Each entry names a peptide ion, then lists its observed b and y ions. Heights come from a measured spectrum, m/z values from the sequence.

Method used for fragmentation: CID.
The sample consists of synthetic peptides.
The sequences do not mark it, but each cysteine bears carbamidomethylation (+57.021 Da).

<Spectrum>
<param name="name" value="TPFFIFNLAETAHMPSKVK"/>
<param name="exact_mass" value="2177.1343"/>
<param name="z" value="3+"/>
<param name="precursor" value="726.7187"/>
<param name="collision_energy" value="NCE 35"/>
<msms>
  <Peak moz="231.158" height="0.69" assignment="y4^2"/>
  <Peak moz="246.181" height="2.10" assignment="y2"/>
  <Peak moz="345.204" height="0.70" assignment="y6^2"/>
  <Peak moz="346.176" height="13.01" assignment="b3"/>
  <Peak moz="374.276" height="2.06" assignment="y3"/>
  <Peak moz="413.734" height="4.33" assignment="y7^2"/>
  <Peak moz="449.252" height="1.72" assignment="y8^2"/>
  <Peak moz="461.308" height="2.03" assignment="y4"/>
  <Peak moz="493.245" height="13.12" assignment="b4"/>
  <Peak moz="499.776" height="4.47" assignment="y9^2"/>
  <Peak moz="558.361" height="15.38" assignment="y5"/>
  <Peak moz="564.298" height="6.59" assignment="y10^2"/>
  <Peak moz="599.816" height="7.50" assignment="y11^2"/>
  <Peak moz="606.329" height="10.96" assignment="b5"/>
  <Peak moz="656.358" height="10.34" assignment="y12^2"/>
  <Peak moz="689.401" height="18.03" assignment="y6"/>
  <Peak moz="713.380" height="27.34" assignment="y13^2"/>
  <Peak moz="745.377" height="9.32" assignment="b13^2"/>
  <Peak moz="753.397" height="4.24" assignment="b6"/>
  <Peak moz="786.914" height="100.00" assignment="y14^2"/>
  <Peak moz="810.898" height="8.00" assignment="b14^2"/>
  <Peak moz="826.460" height="12.95" assignment="y7"/>
  <Peak moz="843.456" height="58.84" assignment="y15^2"/>
  <Peak moz="859.424" height="1.98" assignment="b15^2"/>
  <Peak moz="867.440" height="5.13" assignment="b7"/>
  <Peak moz="897.497" height="6.23" assignment="y8"/>
  <Peak moz="902.940" height="6.37" assignment="b16^2"/>
  <Peak moz="916.990" height="97.95" assignment="y16^2"/>
  <Peak moz="980.524" height="5.49" assignment="b8"/>
  <Peak moz="990.524" height="85.55" assignment="y17^2"/>
  <Peak moz="998.545" height="9.83" assignment="y9"/>
  <Peak moz="1016.522" height="19.08" assignment="b18^2"/>
  <Peak moz="1039.051" height="5.38" assignment="y18^2"/>
  <Peak moz="1051.561" height="4.38" assignment="b9"/>
  <Peak moz="1127.588" height="3.14" assignment="y10"/>
  <Peak moz="1180.604" height="2.70" assignment="b10"/>
  <Peak moz="1198.625" height="2.25" assignment="y11"/>
  <Peak moz="1281.651" height="0.54" assignment="b11"/>
  <Peak moz="1311.709" height="0.74" assignment="y12"/>
  <Peak moz="1352.688" height="0.37" assignment="b12"/>
  <Peak moz="1425.752" height="0.63" assignment="y13"/>
  <Peak moz="1489.747" height="0.31" assignment="b13"/>
  <Peak moz="1572.820" height="0.24" assignment="y14"/>
  <Peak moz="1620.788" height="0.78" assignment="b14"/>
</msms>
</Spectrum>

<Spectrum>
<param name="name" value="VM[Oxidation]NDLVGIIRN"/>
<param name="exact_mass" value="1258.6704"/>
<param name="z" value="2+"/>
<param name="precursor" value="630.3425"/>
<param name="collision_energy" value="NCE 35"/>
<msms>
  <Peak moz="247.111" height="7.05" assignment="b2"/>
  <Peak moz="289.162" height="15.98" assignment="y2"/>
  <Peak moz="336.214" height="0.03" assignment="y6^2"/>
  <Peak moz="361.154" height="2.54" assignment="b3"/>
  <Peak moz="392.756" height="0.07" assignment="y7^2"/>
  <Peak moz="402.246" height="56.59" assignment="y3"/>
  <Peak moz="450.269" height="0.12" assignment="y8^2"/>
  <Peak moz="476.181" height="12.01" assignment="b4"/>
  <Peak moz="515.330" height="12.39" assignment="y4"/>
  <Peak moz="572.352" height="100.00" assignment="y5"/>
  <Peak moz="580.808" height="6.92" assignment="y10^2"/>
  <Peak moz="589.265" height="19.85" assignment="b5"/>
  <Peak moz="671.420" height="52.29" assignment="y6"/>
  <Peak moz="688.333" height="31.47" assignment="b6"/>
  <Peak moz="745.355" height="4.18" assignment="b7"/>
  <Peak moz="784.504" height="15.00" assignment="y7"/>
  <Peak moz="858.439" height="35.86" assignment="b8"/>
  <Peak moz="899.531" height="7.47" assignment="y8"/>
  <Peak moz="971.523" height="16.81" assignment="b9"/>
  <Peak moz="1013.574" height="38.18" assignment="y9"/>
  <Peak moz="1127.624" height="1.59" assignment="b10"/>
  <Peak moz="1160.609" height="0.41" assignment="y10"/>
</msms>
</Spectrum>

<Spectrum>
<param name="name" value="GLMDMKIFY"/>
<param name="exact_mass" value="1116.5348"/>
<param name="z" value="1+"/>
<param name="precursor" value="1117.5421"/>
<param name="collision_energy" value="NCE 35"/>
<msms>
  <Peak moz="329.150" height="0.24" assignment="y2"/>
  <Peak moz="417.180" height="10.29" assignment="b4"/>
  <Peak moz="442.234" height="0.93" assignment="y3"/>
  <Peak moz="548.221" height="27.47" assignment="b5"/>
  <Peak moz="570.329" height="5.35" assignment="y4"/>
  <Peak moz="676.316" height="15.36" assignment="b6"/>
  <Peak moz="701.369" height="5.55" assignment="y5"/>
  <Peak moz="789.400" height="100.00" assignment="b7"/>
  <Peak moz="816.396" height="1.01" assignment="y6"/>
  <Peak moz="936.468" height="38.45" assignment="b8"/>
  <Peak moz="947.437" height="1.12" assignment="y7"/>
</msms>
</Spectrum>